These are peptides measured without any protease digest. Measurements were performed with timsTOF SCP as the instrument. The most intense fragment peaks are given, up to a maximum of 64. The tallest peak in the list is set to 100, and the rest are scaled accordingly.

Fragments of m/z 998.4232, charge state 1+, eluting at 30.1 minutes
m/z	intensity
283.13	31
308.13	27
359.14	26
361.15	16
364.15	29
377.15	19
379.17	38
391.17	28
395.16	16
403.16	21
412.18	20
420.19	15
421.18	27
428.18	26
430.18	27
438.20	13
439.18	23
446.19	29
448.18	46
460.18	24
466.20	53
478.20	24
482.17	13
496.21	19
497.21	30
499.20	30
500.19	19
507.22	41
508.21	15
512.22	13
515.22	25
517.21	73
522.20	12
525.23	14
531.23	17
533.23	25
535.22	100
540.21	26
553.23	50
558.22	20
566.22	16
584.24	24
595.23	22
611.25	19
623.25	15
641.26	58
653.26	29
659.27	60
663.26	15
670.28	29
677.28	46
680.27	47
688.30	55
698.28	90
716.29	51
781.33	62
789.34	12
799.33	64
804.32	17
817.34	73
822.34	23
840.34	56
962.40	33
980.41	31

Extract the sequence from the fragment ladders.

From precursor m/z 998.4232 and charge 1+, the neutral mass comes to 997.416 Da.

y ladder from the C-terminus, baseline water + proton = 19.018:
y2 283.13: +264.11 = a gap (could be T + Y, in either order)
y3 446.19: +163.06 = Y
y4 533.23: +87.04 = S
y6 677.28: +144.05 = a gap (could be G + S, in either order)
y7 840.34: +163.06 = Y
Last y ion to MH+: 158.08 = a gap (could be A + S, or G + T, in either order)

Starting from a proton (1.007), the b series reads from the N-terminus:
b? 379.17: +378.16 = a gap (residues unknown)
b? 466.20: +87.03 = S
b? 553.23: +87.03 = S
b? 716.29: +163.06 = Y
b? 817.34: +101.05 = T
Difference between MH+ less water and the last b ion: 163.07 = Y

Given the precursor mass, the b ion at 379.17 and the y ion at 677.28 break bonds that are 57.02 apart: G

Reading, N- to C-terminus: (158.08 Da)YGSSYTY (unresolved stretches are given as masses).

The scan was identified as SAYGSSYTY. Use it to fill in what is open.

Gap 158.08 -> SA (158.069)
Peptide mass: 997.403 Da (calculated).

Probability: 0.99
Annotation:
  283.13 y2
  446.19 y3
  533.23 y4
  677.28 y6
  840.34 y7
  379.17 b4
  466.20 b5
  553.23 b6
  716.29 b7
  817.34 b8
  428.18 y3-H2O
  515.22 y4-H2O
  659.27 y6-H2O
  822.34 y7-H2O
  448.18 b5-H2O
  535.22 b6-H2O
  698.28 b7-H2O
  799.33 b8-H2O
  438.20 a5
  525.23 a6
  688.30 a7
  789.34 a8
  980.41 parent-H2O
  308.13 internal YGS
  395.16 internal YGSS
  439.18 internal SSYT